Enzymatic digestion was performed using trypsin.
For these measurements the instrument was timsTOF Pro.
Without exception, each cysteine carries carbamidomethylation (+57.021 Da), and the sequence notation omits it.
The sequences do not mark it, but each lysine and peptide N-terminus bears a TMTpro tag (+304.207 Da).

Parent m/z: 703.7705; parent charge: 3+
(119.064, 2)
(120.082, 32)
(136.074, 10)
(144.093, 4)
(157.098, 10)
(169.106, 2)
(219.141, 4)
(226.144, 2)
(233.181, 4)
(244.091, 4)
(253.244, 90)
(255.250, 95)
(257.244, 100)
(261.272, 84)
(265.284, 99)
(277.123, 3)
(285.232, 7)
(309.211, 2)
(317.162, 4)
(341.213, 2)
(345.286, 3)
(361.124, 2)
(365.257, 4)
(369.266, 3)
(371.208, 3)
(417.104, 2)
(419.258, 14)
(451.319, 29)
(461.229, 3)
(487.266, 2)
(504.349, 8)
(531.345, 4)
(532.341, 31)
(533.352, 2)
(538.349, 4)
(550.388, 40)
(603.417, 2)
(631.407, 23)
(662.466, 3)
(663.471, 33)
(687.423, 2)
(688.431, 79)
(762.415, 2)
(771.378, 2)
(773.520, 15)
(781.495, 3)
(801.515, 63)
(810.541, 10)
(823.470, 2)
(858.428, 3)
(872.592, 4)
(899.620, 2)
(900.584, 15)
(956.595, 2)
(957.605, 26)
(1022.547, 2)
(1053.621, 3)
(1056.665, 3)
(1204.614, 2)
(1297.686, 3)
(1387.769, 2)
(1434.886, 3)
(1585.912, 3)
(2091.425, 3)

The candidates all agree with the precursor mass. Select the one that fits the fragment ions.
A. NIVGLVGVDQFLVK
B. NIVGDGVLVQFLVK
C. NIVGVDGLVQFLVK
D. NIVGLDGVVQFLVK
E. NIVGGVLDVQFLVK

Answer: A, NIVGLVGVDQFLVK.

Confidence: 99%
Interpreted peaks:
688.431: b(4)
801.515: b(5)
550.388: y(2)
663.471: y(3)
120.082: imm(F)
532.341: b(2)
451.319: y(1)
957.605: b(7)
631.407: b(3)
773.520: a(5)
900.584: b(6)
419.258: b(1)
157.098: VG internal
810.541: y(4)
504.349: a(2)
872.592: a(6)
244.091: DQ internal
1053.621: y(6)
1056.665: b(8)
603.417: a(3)